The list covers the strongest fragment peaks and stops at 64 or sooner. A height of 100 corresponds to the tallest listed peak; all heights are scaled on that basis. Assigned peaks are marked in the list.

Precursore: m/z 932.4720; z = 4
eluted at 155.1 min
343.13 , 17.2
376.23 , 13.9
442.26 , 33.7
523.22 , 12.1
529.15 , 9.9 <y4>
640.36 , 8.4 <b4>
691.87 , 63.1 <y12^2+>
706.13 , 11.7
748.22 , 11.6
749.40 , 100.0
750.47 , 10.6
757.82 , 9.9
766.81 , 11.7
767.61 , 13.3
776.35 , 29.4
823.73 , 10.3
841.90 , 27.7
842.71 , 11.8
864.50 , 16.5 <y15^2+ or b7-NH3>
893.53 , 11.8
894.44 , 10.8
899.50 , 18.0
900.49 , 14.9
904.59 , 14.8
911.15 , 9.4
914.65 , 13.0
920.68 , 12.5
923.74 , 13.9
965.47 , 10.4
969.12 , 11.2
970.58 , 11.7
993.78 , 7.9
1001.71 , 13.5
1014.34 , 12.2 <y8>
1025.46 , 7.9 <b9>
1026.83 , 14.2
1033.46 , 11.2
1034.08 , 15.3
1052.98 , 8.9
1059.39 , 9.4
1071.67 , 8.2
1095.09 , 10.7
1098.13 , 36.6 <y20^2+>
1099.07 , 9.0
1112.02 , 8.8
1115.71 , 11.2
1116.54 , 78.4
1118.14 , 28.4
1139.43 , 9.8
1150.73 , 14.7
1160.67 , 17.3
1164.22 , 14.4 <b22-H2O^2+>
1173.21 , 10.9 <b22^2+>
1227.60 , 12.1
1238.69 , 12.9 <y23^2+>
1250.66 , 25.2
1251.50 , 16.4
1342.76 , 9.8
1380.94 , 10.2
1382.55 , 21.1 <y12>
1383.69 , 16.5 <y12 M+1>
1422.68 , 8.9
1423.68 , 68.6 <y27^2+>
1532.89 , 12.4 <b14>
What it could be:
- (tmt)-APELPSGSGPEPLAPSPVSPTFPPSSPSDWPQER, 90%
Mods: a TMT 6/10/11-plex tag on the N-terminus
Monoisotopic mass: 3725.8416 Da
Explained intensity: 27%
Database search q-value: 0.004
Protein match: Tensin-2 (TNS2, Q63HR2)
Position in protein: 957-990
Protein's organism: Homo sapiens
Observed mass: 3725.859 Da
Stretches of unproven order: A1-L4, P5-G7, S8-G9, P10-E11, P12-A14, P15-F22, P23-S26, P27-W30, P31-R34

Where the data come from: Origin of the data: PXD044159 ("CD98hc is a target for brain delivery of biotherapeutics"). Organism: Homo sapiens. Proteins were proteolysed with trypsin. These are CID spectra acquired on Orbitrap Fusion. Low-resolution MS/MS; allow 0.5 m/z on fragment masses.